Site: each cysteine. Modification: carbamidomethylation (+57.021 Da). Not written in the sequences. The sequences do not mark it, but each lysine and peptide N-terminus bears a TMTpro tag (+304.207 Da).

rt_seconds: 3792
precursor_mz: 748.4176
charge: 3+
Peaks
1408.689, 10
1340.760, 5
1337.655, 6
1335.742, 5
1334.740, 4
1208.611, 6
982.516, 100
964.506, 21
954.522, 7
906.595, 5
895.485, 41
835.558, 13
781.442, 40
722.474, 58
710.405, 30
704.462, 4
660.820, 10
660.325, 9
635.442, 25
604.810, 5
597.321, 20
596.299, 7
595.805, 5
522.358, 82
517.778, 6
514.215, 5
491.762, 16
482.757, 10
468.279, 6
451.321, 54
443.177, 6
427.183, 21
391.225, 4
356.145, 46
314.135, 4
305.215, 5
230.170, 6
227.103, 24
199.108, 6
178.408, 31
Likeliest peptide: YEIANSPEEAISLAK, 0.99
Modifications: only the fixed ones; Molecular formula: C88[13C]14H165N19[15N]4O32; Theoretical neutral mass: 2242.2342 Da; Precursor error: -1.4 ppm; Matched intensity: 83%; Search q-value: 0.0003; Neutral mass: 2242.231 Da; Cleavage: one end was not made by the enzyme; Order not fixed by the main ion series: P7-E8
Identified fragments: b6+ 982.516, y2+ 522.358, y4+ 722.474, y1+ 451.321, internal-PEE 356.145, b5+ 895.485, b4+ 781.442, b3+ 710.405, y3+ 635.442, internal-PE 227.103, internal-PEEA 427.183, b6-H2O+ 964.506, b2+ 597.321, y5+ 835.558, b10+ 1408.689, a6+ 954.522, internal-SPEE 443.177, b8+ 1208.611, b1+ 468.279, b9+ 1337.655, internal-PE-CO 199.108, y6+ 906.595, cleaved tag 305.215, internal-SPE 314.135, y4-H2O+ 704.462

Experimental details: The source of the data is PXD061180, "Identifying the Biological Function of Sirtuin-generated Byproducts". The sample is from Homo sapiens. The sample: strain: HCT116; material: cell lysate; extract: soluble fraction after 48-58 °C heat gradient; multiplexed treatments: water control, O-acetyl-ADP-ribose, ADP-ribose, nicotinamide, NAD, AMP (1 mM each). Proteolytic enzyme: trypsin. Acquisition details: instrument Orbitrap Fusion Lumos, fragmentation HCD.